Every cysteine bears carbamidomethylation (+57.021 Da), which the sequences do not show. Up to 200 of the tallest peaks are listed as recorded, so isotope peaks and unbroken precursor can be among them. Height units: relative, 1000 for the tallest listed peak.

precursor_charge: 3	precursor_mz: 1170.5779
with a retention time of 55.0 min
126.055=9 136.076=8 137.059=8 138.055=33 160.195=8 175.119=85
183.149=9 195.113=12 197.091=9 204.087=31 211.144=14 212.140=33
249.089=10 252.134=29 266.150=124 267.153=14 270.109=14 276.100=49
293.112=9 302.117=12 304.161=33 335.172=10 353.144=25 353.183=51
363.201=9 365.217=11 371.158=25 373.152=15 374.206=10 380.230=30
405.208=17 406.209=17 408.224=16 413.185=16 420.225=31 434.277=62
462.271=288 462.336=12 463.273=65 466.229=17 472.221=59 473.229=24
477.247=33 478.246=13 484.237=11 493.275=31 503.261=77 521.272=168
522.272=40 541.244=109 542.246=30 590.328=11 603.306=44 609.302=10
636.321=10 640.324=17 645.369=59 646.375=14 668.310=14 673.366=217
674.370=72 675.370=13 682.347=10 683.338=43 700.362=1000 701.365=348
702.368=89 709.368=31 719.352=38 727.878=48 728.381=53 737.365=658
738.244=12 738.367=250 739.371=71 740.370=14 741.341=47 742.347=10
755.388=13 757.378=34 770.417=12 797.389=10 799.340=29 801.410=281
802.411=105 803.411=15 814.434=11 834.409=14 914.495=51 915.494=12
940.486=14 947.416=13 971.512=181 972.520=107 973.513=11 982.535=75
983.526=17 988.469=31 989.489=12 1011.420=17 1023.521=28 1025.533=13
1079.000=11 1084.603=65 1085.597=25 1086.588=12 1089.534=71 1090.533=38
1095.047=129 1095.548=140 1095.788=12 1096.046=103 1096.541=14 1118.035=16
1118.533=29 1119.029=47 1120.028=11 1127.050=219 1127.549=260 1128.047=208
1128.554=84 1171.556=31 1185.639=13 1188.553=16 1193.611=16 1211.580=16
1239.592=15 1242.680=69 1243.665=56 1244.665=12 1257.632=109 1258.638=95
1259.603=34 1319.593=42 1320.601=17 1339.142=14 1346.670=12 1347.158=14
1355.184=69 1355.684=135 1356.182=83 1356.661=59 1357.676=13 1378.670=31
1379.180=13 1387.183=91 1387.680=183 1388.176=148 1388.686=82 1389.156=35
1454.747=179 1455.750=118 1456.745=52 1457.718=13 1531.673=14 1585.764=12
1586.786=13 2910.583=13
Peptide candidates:
- GAM[Oxidation]PPAPVPPGTPAPPGPATM[Oxidation]MPDGTLGLTPPTTER - medium
- GAM[Oxidation]PPAPVPPGTPAPPGPATMM[Oxidation]PDGTLGLTPPTTER - very low
Localization is not certain.
Taxon: Mus musculus; Precursor neutral mass: 3508.712 Da
Assigned peaks under the best match: y6 700.36; b8 737.37; y6 13C 701.37; int PPAPV 462.27; y7 801.41; y22 2+ 13C 1127.55; b8 13C 738.37; y22 2+ 1127.05; b8-CH4SO 673.37; y22 2+ 13C2 1128.05; y28 2+ 13C 1387.68; y9 971.51; y14 1454.75; int PPGTPA 521.27; y28 2+ 13C2 1388.18; y22-CH4SO 2+ 13C 1095.55; y28-CH4SO 2+ 13C 1355.68; y22-CH4SO 2+ 1095.05; int PPA 266.15; y14 13C 1455.75; b6 541.24; b14 1257.63; y9 13C 972.52; y7 13C 802.41; y22-CH4SO 2+ 13C2 1096.05; b14 13C 1258.64; y28 2+ 1387.18; y6 13C2 702.37; y1 175.12; y22 2+ 13C3 1128.55; y28-CH4SO 2+ 13C2 1356.18; y28 2+ 13C3 1388.69; b8-CH4SO 13C 674.37; b12 1089.53; b8 13C2 739.37; y12 1242.68; y28-CH4SO 2+ 1355.18; int PPAPV 13C 463.27; y10 1084.60; y14 2+ 13C 728.38; y14 13C2 1456.75; y8 914.50; int PPGT 353.18; b3 276.10; y14 2+ 727.88; y22-NH3 2+ 13C 1119.03; y5 603.31; y6-NH3 683.34; int PPGTPA 13C 522.27; b8-H2O 719.35; b12 13C 1090.53; b6-CH4SO 477.25; y2 304.16; y28-NH3 2+ 1378.67; a8 709.37; int PAPPG 420.23; b6 13C 542.25; y22-NH3 2+ 1118.53; int PPG 252.13; y10 13C 1085.60; int PDGT 371.16; y3 405.21; b5-CH4SO 406.21; int AM[Oxidation]PP 413.19; y22-H2O 2+ 1118.04; b4 373.15; y7 13C2 803.41; int PPA 13C 267.15; int PDG 270.11; b9 834.41; b8 13C3 740.37; y22-CH4SO 2+ 13C3 1096.54; y28-NH3 2+ 13C 1379.18; b6-CH4SO 13C 478.25; y11 1185.64; b8-CH4SO 13C2 675.37; int PP 195.11; b9-CH4SO 770.42; y8 13C 915.49; int PDGTL 484.24; int PAPV 365.22; y6-H2O 682.35; int TM[Oxidation] 249.09; int PPAP 363.20

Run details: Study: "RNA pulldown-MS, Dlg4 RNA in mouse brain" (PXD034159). Species: Mus musculus. The sample: material: brain lysate; extract: RNA pulldown eluate (biotin elution). Enzyme used for proteolysis: trypsin. Instrument of acquisition: Q Exactive HF.